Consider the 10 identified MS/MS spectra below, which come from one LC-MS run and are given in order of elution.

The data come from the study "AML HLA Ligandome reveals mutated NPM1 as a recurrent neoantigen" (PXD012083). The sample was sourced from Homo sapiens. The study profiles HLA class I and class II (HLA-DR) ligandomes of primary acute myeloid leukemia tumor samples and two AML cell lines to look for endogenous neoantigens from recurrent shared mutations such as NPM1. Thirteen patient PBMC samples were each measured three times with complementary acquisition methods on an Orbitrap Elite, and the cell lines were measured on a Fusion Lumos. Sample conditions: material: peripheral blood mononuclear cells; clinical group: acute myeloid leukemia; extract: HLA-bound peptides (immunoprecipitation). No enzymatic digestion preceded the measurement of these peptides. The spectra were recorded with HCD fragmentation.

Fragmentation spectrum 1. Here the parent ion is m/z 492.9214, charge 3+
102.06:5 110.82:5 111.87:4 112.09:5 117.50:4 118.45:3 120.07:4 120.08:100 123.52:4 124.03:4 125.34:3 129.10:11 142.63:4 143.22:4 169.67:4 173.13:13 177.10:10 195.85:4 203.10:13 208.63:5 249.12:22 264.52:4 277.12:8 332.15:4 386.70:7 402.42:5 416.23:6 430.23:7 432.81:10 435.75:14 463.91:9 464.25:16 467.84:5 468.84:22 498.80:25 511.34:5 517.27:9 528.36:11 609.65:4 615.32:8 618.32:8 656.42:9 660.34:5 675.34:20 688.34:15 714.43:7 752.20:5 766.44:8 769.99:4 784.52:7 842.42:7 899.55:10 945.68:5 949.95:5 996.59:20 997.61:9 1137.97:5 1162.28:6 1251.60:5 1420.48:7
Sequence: RRMFGGPGTASRPS (0.90)
Modifications: none
Formula: C61H101N23O18S
Share of listed intensity explained: 34%
Protein match: Vimentin (VIM, P08670)
Residues: 12-25
Taxon: Homo sapiens
Interpreted peaks:
102.06 5 ?
110.82 5 ?
111.87 4 ?
112.09 5 immonium R-NH3
117.50 4 ?
118.45 3 ?
120.07 4 ?
120.08 100 immonium F
123.52 4 ?
124.03 4 ?
125.34 3 ?
129.10 11 ?
142.63 4 ?
143.22 4 ?
169.67 4 ?
173.13 13 ?
177.10 10 ?
195.85 4 ?
203.10 13 y2
208.63 5 ?
249.12 22 ?
264.52 4 ?
277.12 8 ?
332.15 4 ?
386.70 7 y8++
402.42 5 ?
416.23 6 internal TASR
430.23 7 b8++
432.81 10 ?
435.75 14 ?
463.91 9 ?
464.25 16 ?
467.84 5 ?
468.84 22 ?
498.80 25 ?
511.34 5 ?
517.27 9 y5
528.36 11 ?
609.65 4 ?
615.32 8 ?
618.32 8 y6
656.42 9 ?
660.34 5 ?
675.34 20 y7
688.34 15 b6-NH3
714.43 7 ?
752.20 5 ?
766.44 8 ?
769.99 4 ?
784.52 7 ?
842.42 7 b8-NH3
899.55 10 ?
945.68 5 ?
949.95 5 ?
996.59 20 ?
997.61 9 ?
1137.97 5 ?
1162.28 6 ?
1251.60 5 ?
1420.48 7 ?

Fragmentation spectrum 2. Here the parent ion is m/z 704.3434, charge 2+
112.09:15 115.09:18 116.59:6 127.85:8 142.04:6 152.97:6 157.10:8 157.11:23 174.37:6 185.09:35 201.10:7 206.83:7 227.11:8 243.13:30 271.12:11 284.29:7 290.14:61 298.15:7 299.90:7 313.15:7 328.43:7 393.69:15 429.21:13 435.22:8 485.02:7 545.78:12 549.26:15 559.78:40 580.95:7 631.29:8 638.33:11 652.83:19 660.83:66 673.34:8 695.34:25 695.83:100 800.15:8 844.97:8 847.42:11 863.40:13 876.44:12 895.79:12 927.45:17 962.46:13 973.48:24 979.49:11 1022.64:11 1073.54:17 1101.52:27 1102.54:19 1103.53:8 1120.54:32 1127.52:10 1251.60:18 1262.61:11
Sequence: RMFGGPGTASRPSS (0.90)
Modifications: none
Formula: C58H94N20O19S
Share of listed intensity explained: 51%
Protein match: Vimentin (VIM, P08670)
Residues: 13-26
Taxon: Homo sapiens
Interpreted peaks:
112.09 15 immonium R-NH3
115.09 18 ?
116.59 6 ?
127.85 8 ?
142.04 6 ?
152.97 6 ?
157.10 8 internal PS-CO
157.11 23 ?
174.37 6 ?
185.09 35 internal PS
201.10 7 ?
206.83 7 ?
227.11 8 ?
243.13 30 ?
271.12 11 b2-NH3
284.29 7 ?
290.14 61 y3
298.15 7 ?
299.90 7 ?
313.15 7 internal GPGT
328.43 7 ?
393.69 15 b8-H2O++
429.21 13 y4-NH3
435.22 8 b3
485.02 7 ?
545.78 12 ?
549.26 15 b5
559.78 40 b11++
580.95 7 ?
631.29 8 ?
638.33 11 ?
652.83 19 ?
660.83 66 ?
673.34 8 ?
695.34 25 precursor-H2O++
695.83 100 precursor-NH3++
800.15 8 ?
844.97 8 ?
847.42 11 ?
863.40 13 ?
876.44 12 ?
895.79 12 ?
927.45 17 ?
962.46 13 b10
973.48 24 y11
979.49 11 ?
1022.64 11 ?
1073.54 17 ?
1101.52 27 b11-NH3
1102.54 19 y12-H2O
1103.53 8 y12-NH3
1120.54 32 y12
1127.52 10 ?
1251.60 18 ?
1262.61 11 ?

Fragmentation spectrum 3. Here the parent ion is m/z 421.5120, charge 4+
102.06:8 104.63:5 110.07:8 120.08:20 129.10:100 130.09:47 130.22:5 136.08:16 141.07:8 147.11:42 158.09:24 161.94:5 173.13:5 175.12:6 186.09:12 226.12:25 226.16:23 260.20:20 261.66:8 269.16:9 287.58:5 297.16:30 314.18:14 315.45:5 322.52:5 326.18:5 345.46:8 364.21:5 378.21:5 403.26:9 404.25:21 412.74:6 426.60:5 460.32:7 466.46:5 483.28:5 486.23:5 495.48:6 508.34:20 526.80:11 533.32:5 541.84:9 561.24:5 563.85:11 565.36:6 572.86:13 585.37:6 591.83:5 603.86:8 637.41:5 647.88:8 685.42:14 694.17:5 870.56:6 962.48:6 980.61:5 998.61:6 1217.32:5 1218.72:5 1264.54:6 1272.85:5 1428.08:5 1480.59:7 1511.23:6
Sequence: KNAPKEASRLKSILK (0.90)
Modifications: none
Formula: C74H135N23O21
Share of listed intensity explained: 50%
Protein match: Protein LLP homolog (LLPH, Q9BRT6)
Residues: 20-34
Taxon: Homo sapiens
Interpreted peaks:
102.06 8 immonium E
104.63 5 ?
110.07 8 ?
120.08 20 ?
129.10 100 y1-H2O
130.09 47 y1-NH3
130.22 5 ?
136.08 16 ?
141.07 8 ?
147.11 42 y1
158.09 24 ?
161.94 5 ?
173.13 5 ?
175.12 6 ?
186.09 12 ?
226.12 25 b2-NH3
226.16 23 ?
260.20 20 y2
261.66 8 b5-NH3++
269.16 9 ?
287.58 5 ?
297.16 30 b3-NH3
314.18 14 b3
315.45 5 ?
322.52 5 ?
326.18 5 b6-NH3++
345.46 8 ?
364.21 5 ?
378.21 5 ?
403.26 9 ?
404.25 21 ?
412.74 6 ?
426.60 5 ?
460.32 7 y4
466.46 5 ?
483.28 5 ?
486.23 5 ?
495.48 6 ?
508.34 20 y9++
526.80 11 ?
533.32 5 ?
541.84 9 ?
561.24 5 ?
563.85 11 y10-H2O++
565.36 6 ?
572.86 13 y10++
585.37 6 ?
591.83 5 ?
603.86 8 b11-NH3++
637.41 5 ?
647.88 8 ?
685.42 14 y12++
694.17 5 ?
870.56 6 ?
962.48 6 ?
980.61 5 ?
998.61 6 ?
1217.32 5 ?
1218.72 5 ?
1264.54 6 ?
1272.85 5 ?
1428.08 5 ?
1480.59 7 ?
1511.23 6 ?

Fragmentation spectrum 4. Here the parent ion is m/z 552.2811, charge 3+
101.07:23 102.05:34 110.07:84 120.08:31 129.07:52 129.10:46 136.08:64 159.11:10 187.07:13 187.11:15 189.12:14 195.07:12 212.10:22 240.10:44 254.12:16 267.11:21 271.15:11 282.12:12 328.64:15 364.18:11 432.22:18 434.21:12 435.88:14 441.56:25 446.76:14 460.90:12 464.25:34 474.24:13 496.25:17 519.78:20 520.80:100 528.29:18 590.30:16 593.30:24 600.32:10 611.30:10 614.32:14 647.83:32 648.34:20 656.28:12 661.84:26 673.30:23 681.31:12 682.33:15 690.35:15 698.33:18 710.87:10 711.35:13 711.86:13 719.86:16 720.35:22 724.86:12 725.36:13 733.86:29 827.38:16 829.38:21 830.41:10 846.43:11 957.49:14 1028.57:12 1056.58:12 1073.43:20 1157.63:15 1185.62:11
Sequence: (-17.03)-QQYNRVGKVEHGSVA (0.99)
Modifications: cyclisation to pyroglutamate on the N-terminus
Formula: C71H111N23O23
Share of listed intensity explained: 40%
Protein match: Talin-1 (TLN1, Q9Y490)
Residues: 434-448
Taxon: Homo sapiens
Interpreted peaks:
101.07 23 immonium Q
102.05 34 immonium E
110.07 84 immonium H
120.08 31 ?
129.07 52 ?
129.10 46 ?
136.08 64 immonium Y
159.11 10 ?
187.07 13 ?
187.11 15 ?
189.12 14 y2
195.07 12 ?
212.10 22 a2
240.10 44 b2
254.12 16 ?
267.11 21 ?
271.15 11 ?
282.12 12 internal HGS
328.64 15 b5-NH3++
364.18 11 ?
432.22 18 ?
434.21 12 internal YNR
435.88 14 ?
441.56 25 ?
446.76 14 ?
460.90 12 ?
464.25 34 ?
474.24 13 ?
496.25 17 ?
519.78 20 b9-H2O++
520.80 100 ?
528.29 18 ?
590.30 16 ?
593.30 24 b10++
600.32 10 ?
611.30 10 ?
614.32 14 ?
647.83 32 ?
648.34 20 ?
656.28 12 b5-NH3
661.84 26 b11++
673.30 23 b5
681.31 12 ?
682.33 15 ?
690.35 15 b12++
698.33 18 ?
710.87 10 ?
711.35 13 ?
711.86 13 ?
719.86 16 ?
720.35 22 ?
724.86 12 b13-H2O++
725.36 13 b13-NH3++
733.86 29 b13++
827.38 16 ?
829.38 21 b7
830.41 10 ?
846.43 11 ?
957.49 14 b8
1028.57 12 ?
1056.58 12 ?
1073.43 20 ?
1157.63 15 ?
1185.62 11 b10

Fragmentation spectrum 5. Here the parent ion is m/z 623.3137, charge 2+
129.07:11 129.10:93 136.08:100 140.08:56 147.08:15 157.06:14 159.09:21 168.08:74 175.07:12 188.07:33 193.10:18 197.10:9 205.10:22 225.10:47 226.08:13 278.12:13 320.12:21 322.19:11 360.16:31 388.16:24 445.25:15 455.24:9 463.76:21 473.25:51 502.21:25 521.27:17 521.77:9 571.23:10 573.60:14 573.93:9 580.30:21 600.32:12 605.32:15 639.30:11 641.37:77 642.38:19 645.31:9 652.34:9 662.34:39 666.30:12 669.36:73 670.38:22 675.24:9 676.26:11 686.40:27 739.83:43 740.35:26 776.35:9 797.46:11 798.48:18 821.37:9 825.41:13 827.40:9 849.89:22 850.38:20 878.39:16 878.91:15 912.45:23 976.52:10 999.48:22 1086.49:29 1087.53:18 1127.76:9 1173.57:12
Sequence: RTNTPVKEDW (0.99)
Modifications: none
Formula: C54H84N16O18
Share of listed intensity explained: 23%
Protein match: General transcription factor II-I (GTF2I, P78347)
Residues: 555-564
Taxon: Homo sapiens
Interpreted peaks:
129.07 11 ?
129.10 93 ?
136.08 100 ?
140.08 56 ?
147.08 15 ?
157.06 14 ?
159.09 21 immonium W
168.08 74 ?
175.07 12 ?
188.07 33 ?
193.10 18 ?
197.10 9 ?
205.10 22 y1
225.10 47 ?
226.08 13 ?
278.12 13 ?
320.12 21 y2
322.19 11 ?
360.16 31 ?
388.16 24 ?
445.25 15 a4
455.24 9 b4-H2O
463.76 21 b8++
473.25 51 b4
502.21 25 ?
521.27 17 b9++
521.77 9 ?
571.23 10 ?
573.60 14 ?
573.93 9 ?
580.30 21 ?
600.32 12 ?
605.32 15 ?
639.30 11 ?
641.37 77 a6
642.38 19 ?
645.31 9 ?
652.34 9 b6-NH3
662.34 39 ?
666.30 12 ?
669.36 73 b6
670.38 22 ?
675.24 9 ?
676.26 11 ?
686.40 27 ?
739.83 43 ?
740.35 26 ?
776.35 9 ?
797.46 11 b7
798.48 18 ?
821.37 9 ?
825.41 13 ?
827.40 9 ?
849.89 22 ?
850.38 20 ?
878.39 16 ?
878.91 15 ?
912.45 23 ?
976.52 10 ?
999.48 22 ?
1086.49 29 ?
1087.53 18 ?
1127.76 9 ?
1173.57 12 ?

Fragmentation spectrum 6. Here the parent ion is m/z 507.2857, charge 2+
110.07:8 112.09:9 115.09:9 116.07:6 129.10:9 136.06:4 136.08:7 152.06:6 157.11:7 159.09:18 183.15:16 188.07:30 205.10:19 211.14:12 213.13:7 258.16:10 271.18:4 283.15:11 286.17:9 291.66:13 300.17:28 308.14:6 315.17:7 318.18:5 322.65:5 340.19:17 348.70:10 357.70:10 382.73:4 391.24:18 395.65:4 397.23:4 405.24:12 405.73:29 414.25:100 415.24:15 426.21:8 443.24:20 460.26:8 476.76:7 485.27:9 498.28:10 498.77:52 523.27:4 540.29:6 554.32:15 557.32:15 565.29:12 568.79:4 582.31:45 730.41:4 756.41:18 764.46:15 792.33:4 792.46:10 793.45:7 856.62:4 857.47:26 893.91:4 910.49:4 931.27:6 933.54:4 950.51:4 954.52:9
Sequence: RTGQRPLW (0.99)
Modifications: none
Formula: C45H72N16O11
Share of listed intensity explained: 49%
Protein match: Cytokine-inducible SH2-containing protein (CISH, Q9NSE2)
Residues: 16-23
Taxon: Homo sapiens
Interpreted peaks:
110.07 8 ?
112.09 9 immonium R-NH3
115.09 9 ?
116.07 6 ?
129.10 9 ?
136.06 4 ?
136.08 7 ?
152.06 6 ?
157.11 7 ?
159.09 18 immonium W
183.15 16 internal PL-CO
188.07 30 ?
205.10 19 y1
211.14 12 internal PL
213.13 7 ?
258.16 10 b2
271.18 4 ?
283.15 11 ?
286.17 9 y4++
291.66 13 b5-NH3++
300.17 28 b5++
308.14 6 ?
315.17 7 b3
318.18 5 y2
322.65 5 ?
340.19 17 b6-NH3++
348.70 10 b6++
357.70 10 ?
382.73 4 ?
391.24 18 ?
395.65 4 ?
397.23 4 ?
405.24 12 b7++
405.73 29 ?
414.25 100 ?
415.24 15 y3
426.21 8 b4-NH3
443.24 20 b4
460.26 8 ?
476.76 7 ?
485.27 9 ?
498.28 10 precursor-H2O++
498.77 52 precursor-NH3++
523.27 4 ?
540.29 6 ?
554.32 15 y4-NH3
557.32 15 ?
565.29 12 ?
568.79 4 ?
582.31 45 b5-NH3
730.41 4 ?
756.41 18 y6
764.46 15 ?
792.33 4 ?
792.46 10 b7-NH3
793.45 7 ?
856.62 4 ?
857.47 26 y7
893.91 4 ?
910.49 4 ?
931.27 6 ?
933.54 4 ?
950.51 4 ?
954.52 9 ?

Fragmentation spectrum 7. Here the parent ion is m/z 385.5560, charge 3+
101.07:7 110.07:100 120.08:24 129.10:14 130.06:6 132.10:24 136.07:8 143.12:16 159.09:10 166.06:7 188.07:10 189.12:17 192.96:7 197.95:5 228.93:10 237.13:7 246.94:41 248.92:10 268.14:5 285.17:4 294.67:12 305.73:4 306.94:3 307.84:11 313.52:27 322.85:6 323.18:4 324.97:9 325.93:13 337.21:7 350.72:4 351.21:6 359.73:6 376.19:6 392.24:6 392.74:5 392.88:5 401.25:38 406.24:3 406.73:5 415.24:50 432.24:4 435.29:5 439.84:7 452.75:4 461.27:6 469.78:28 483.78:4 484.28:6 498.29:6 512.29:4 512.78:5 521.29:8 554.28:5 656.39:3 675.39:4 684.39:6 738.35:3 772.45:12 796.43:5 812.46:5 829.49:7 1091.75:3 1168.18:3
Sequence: QRFRLQHGL (0.99)
Modifications: none
Formula: C51H83N19O12
Share of listed intensity explained: 41%
Protein match: DDB1- and CUL4-associated factor 8 (DCAF8, Q5TAQ9)
Residues: 181-189
Taxon: Homo sapiens
Interpreted peaks:
101.07 7 a1
110.07 100 immonium H
120.08 24 immonium F
129.10 14 ?
130.06 6 ?
132.10 24 y1
136.07 8 ?
143.12 16 ?
159.09 10 ?
166.06 7 ?
188.07 10 ?
189.12 17 y2
192.96 7 ?
197.95 5 ?
228.93 10 ?
237.13 7 ?
246.94 41 ?
248.92 10 ?
268.14 5 b2-NH3
285.17 4 b2
294.67 12 b4++
305.73 4 ?
306.94 3 ?
307.84 11 ?
313.52 27 ?
322.85 6 ?
323.18 4 ?
324.97 9 ?
325.93 13 ?
337.21 7 ?
350.72 4 ?
351.21 6 b5++
359.73 6 ?
376.19 6 ?
392.24 6 ?
392.74 5 ?
392.88 5 ?
401.25 38 ?
406.24 3 b6-H2O++
406.73 5 b6-NH3++
415.24 50 b6++
432.24 4 b3
435.29 5 ?
439.84 7 ?
452.75 4 ?
461.27 6 ?
469.78 28 ?
483.78 4 b7++
484.28 6 ?
498.29 6 ?
512.29 4 b8++
512.78 5 ?
521.29 8 ?
554.28 5 ?
656.39 3 ?
675.39 4 ?
684.39 6 b5-NH3
738.35 3 ?
772.45 12 ?
796.43 5 ?
812.46 5 b6-NH3
829.49 7 b6
1091.75 3 ?
1168.18 3 ?

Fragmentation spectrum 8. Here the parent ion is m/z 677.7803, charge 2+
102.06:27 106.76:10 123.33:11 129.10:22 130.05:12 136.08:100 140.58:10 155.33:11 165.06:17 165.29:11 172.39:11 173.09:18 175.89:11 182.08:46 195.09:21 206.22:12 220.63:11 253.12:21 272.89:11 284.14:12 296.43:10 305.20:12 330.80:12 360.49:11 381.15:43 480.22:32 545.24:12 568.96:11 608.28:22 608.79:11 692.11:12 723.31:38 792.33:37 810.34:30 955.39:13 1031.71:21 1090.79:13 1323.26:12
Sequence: GHGEVQDSYEAY (0.99)
Modifications: none
Formula: C58H79N15O23
Share of listed intensity explained: 56%
Protein match: KH domain-containing, RNA-binding, signal transduction-associated protein 1 (KHDRBS1, Q07666)
Residues: 400-411
Taxon: Homo sapiens
Interpreted peaks:
102.06 27 immonium E
106.76 10 ?
123.33 11 ?
129.10 22 ?
130.05 12 ?
136.08 100 immonium Y
140.58 10 ?
155.33 11 ?
165.06 17 ?
165.29 11 ?
172.39 11 ?
173.09 18 ?
175.89 11 ?
182.08 46 y1
195.09 21 b2
206.22 12 ?
220.63 11 ?
253.12 21 y2
272.89 11 ?
284.14 12 ?
296.43 10 ?
305.20 12 ?
330.80 12 ?
360.49 11 ?
381.15 43 b4
480.22 32 b5
545.24 12 ?
568.96 11 ?
608.28 22 b6
608.79 11 ?
692.11 12 ?
723.31 38 b7
792.33 37 b8-H2O
810.34 30 b8
955.39 13 b9-H2O
1031.71 21 ?
1090.79 13 ?
1323.26 12 ?

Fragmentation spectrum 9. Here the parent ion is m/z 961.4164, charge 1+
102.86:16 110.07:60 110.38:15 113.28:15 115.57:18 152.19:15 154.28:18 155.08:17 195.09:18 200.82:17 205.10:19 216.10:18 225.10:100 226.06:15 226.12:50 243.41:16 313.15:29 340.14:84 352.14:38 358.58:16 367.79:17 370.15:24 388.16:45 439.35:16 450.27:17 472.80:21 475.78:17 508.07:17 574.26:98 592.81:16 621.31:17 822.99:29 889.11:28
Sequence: HSYPGASGW (0.90)
Modifications: none
Formula: C44H56N12O13
Share of listed intensity explained: 44%
Protein match: Serine/threonine-protein kinase TAO1 (TAOK1, Q7L7X3)
Residues: 902-910
Taxon: Homo sapiens
Interpreted peaks:
102.86 16 ?
110.07 60 immonium H
110.38 15 ?
113.28 15 ?
115.57 18 ?
152.19 15 ?
154.28 18 ?
155.08 17 ?
195.09 18 ?
200.82 17 ?
205.10 19 y1
216.10 18 internal GAS
225.10 100 b2
226.06 15 ?
226.12 50 internal PGA
243.41 16 ?
313.15 29 internal PGAS
340.14 84 ?
352.14 38 ?
358.58 16 ?
367.79 17 ?
370.15 24 ?
388.16 45 b3
439.35 16 ?
450.27 17 ?
472.80 21 ?
475.78 17 ?
508.07 17 ?
574.26 98 y6
592.81 16 ?
621.31 17 ?
822.99 29 ?
889.11 28 ?

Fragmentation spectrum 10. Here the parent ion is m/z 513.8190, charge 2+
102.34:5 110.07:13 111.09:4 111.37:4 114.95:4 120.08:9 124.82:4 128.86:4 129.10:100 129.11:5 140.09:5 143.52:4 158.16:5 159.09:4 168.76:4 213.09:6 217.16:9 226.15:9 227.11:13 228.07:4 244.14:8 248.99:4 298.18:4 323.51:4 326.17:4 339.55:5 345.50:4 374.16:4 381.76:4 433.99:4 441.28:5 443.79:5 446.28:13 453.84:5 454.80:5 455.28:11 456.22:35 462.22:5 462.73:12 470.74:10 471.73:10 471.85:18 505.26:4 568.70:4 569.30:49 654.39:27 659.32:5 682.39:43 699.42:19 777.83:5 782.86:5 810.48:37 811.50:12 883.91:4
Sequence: SRPDLLKVV (0.99)
Modifications: none
Formula: C46H83N13O13
Share of listed intensity explained: 41%
Protein match: CDK5 regulatory subunit-associated protein 2 (CDK5RAP2, Q96SN8)
Residues: 791-799
Taxon: Homo sapiens
Interpreted peaks:
102.34 5 ?
110.07 13 ?
111.09 4 ?
111.37 4 ?
114.95 4 ?
120.08 9 ?
124.82 4 ?
128.86 4 ?
129.10 100 ?
129.11 5 ?
140.09 5 ?
143.52 4 ?
158.16 5 ?
159.09 4 ?
168.76 4 ?
213.09 6 ?
217.16 9 y2
226.15 9 ?
227.11 13 b2-NH3
228.07 4 ?
244.14 8 b2
248.99 4 ?
298.18 4 ?
323.51 4 ?
326.17 4 internal PDL
339.55 5 ?
345.50 4 ?
374.16 4 ?
381.76 4 ?
433.99 4 ?
441.28 5 ?
443.79 5 ?
446.28 13 b8-H2O++
453.84 5 ?
454.80 5 ?
455.28 11 b8++
456.22 35 b4
462.22 5 ?
462.73 12 ?
470.74 10 ?
471.73 10 ?
471.85 18 ?
505.26 4 ?
568.70 4 ?
569.30 49 b5
654.39 27 a6
659.32 5 ?
682.39 43 b6
699.42 19 ?
777.83 5 ?
782.86 5 ?
810.48 37 b7
811.50 12 ?
883.91 4 ?